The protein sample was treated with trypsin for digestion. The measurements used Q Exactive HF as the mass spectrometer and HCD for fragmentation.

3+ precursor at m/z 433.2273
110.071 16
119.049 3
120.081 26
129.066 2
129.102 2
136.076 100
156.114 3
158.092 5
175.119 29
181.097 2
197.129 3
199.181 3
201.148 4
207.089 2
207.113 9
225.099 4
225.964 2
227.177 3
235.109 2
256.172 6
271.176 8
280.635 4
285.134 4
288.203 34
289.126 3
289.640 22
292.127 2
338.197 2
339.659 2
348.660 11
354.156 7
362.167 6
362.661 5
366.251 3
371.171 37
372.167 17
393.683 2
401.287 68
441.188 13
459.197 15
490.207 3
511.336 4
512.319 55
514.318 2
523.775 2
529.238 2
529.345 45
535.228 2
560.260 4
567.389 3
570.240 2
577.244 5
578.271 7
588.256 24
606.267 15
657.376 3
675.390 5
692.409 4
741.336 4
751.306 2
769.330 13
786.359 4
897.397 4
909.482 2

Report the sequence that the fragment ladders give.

Converting the precursor at m/z 433.2273 (3+) to neutral mass gives 1296.660 Da.

y fragments, read from the C-terminus, starting with one water and one proton (19.018):
y1 175.119: +156.101 = R
y2 288.203: +113.084 = L/I
y3 401.287: +113.084 = L/I
y4 529.345: +128.058 = Q
y5 692.409: +163.064 = Y
MH+ exceeds the last y ion by 605.26, corresponding to residues not identified by this step

b ladder from the N-terminus, baseline proton = 1.007:
b2 235.109: +234.102 = a gap that may be A + Y, or F + S, or H + P (this step gives no order)
b3 372.167: +137.058 = H
b4 459.197: +87.030 = S
b5 606.267: +147.070 = F
b6 769.330: +163.063 = Y
b7 897.397: +128.067 = Q
Beyond the last b ion, up to the whole peptide (MH+, less water): 382.26 = residues not identified by this step

So far the sequence reads {234.102}HSFYQLLR, with masses in place of the unread parts. Mass does not tell L from I, so L stands for either.

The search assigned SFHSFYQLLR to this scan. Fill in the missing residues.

234.102 = SF (calculated 234.100)
The whole peptide comes to 1296.662 Da, against 1296.660 measured.

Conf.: 0.99
Peak labels:
mz,ion
136.076,imm Y
401.287,y3
512.319,y4-NH3
529.345,y4
288.203,y2
175.119,y1
120.081,imm F
588.256,b5-H2O
372.167,b3
110.071,imm H
459.197,b4
606.267,b5
441.188,b4-H2O
769.330,b6
207.113,a2
271.176,y2-NH3
578.271,a5
354.156,b3-H2O
158.092,y1-NH3
692.409,y5
285.134,int. FH
225.099,int. HS
511.336,y4-H2O
741.336,a6
201.148,y3++
897.397,b7
199.181,int. LL-CO
227.177,int. LL
909.482,y7-NH3
235.109,b2
292.127,int. YQ
207.089,int. HS-H2O
535.228,int. HSFY
523.775,y8-NH3++
338.197,y5-NH3++